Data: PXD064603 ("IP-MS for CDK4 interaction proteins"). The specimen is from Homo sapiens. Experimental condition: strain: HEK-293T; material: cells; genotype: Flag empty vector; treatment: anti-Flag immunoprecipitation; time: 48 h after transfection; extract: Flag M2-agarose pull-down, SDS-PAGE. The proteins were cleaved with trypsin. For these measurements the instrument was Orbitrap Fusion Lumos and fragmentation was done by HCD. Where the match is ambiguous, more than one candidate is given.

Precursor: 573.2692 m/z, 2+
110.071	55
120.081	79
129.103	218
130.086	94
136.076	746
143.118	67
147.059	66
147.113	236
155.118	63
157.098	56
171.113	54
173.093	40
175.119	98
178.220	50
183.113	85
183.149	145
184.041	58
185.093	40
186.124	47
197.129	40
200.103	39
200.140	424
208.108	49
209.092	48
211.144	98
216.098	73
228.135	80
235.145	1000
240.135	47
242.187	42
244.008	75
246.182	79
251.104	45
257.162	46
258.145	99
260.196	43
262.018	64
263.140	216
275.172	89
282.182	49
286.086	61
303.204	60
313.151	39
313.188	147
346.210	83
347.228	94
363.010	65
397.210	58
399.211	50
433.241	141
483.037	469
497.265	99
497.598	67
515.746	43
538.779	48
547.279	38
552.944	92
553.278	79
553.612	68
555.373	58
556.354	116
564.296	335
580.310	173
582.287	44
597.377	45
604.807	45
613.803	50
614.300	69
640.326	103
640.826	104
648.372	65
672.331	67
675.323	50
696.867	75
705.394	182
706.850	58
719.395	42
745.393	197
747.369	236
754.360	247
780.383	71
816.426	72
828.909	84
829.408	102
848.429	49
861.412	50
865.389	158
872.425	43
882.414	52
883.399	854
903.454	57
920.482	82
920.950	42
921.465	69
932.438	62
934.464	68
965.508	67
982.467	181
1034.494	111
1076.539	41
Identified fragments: y1 +K at 147.113; y2 +Q at 275.172; y3 +A at 346.210; y4 +S at 433.241; y5 +F at 580.310; y6 +C[Propionamide] at 754.360; y7 +E at 883.399; y8 +V at 982.467; b2 +YV at 263.140; y1-H2O at 129.103; y1-NH3 at 130.086; y2-H2O at 257.162; y2-NH3 at 258.145; y7-H2O at 865.389; a2 at 235.145; imm F at 120.081; imm Y at 136.076
Candidate: YVEC[Propionamide]FSAQK (prob. 0.90)
Mods: propionamide on C4 | Elemental formula: C51H76N12O16S | Theoretical neutral mass: 1144.5223 Da | Precursor mass error: +1.4 ppm | Precursor neutral mass: 1144.524 Da